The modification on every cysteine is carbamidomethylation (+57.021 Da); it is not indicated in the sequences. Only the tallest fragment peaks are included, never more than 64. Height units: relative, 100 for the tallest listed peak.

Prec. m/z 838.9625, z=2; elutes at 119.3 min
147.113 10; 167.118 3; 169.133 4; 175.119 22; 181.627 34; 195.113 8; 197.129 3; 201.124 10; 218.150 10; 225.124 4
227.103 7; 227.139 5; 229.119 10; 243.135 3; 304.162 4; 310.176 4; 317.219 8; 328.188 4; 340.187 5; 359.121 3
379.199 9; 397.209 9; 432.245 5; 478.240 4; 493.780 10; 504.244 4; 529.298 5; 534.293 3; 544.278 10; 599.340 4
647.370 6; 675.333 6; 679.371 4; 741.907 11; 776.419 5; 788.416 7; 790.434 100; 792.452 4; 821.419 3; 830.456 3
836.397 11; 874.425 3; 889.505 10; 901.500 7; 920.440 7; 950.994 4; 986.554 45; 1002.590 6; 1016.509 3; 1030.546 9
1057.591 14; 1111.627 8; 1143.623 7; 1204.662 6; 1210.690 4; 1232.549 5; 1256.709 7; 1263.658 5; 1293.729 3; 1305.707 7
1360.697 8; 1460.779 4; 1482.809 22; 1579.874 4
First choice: PPPELLEIINEDVAK
Probability: 99%
Modifications: none
Share of listed intensity explained: 50%
Order not shown by the fragments: P3-E4, N10-E11
Peak labels:
mz,ion
147.113,y1
167.118,a2
195.113,b2
201.124,y2-NH3
218.150,y2
225.124,int EL-H2O
227.103,int PE
243.135,int EL
317.219,y3
340.187,int PEL
359.121,int NED
432.245,y4
534.293,b5
675.333,y6
679.371,int PPELLE
741.907,y13++
776.419,b7
788.416,y7
790.434,y14++
889.505,b8
901.500,y8
1002.590,b9
1030.546,y9
1143.623,y10
1256.709,y11
1360.697,b12
1482.809,y13
1579.874,y14

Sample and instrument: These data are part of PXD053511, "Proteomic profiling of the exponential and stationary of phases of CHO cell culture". The sample comes from Cricetulus griseus. Conditions of this sample: strain: CHO-K1GS (non-antibody producing); material: cell pellet; medium: CD FortiCHO with 4 mM L-glutamine; treatment: cycloheximide before harvest; dose: 100 µg/ml for 5 min; time: 96 h (exponential phase). Digestion of the proteins employed trypsin. Instrument and fragmentation method: Orbitrap Eclipse, HCD.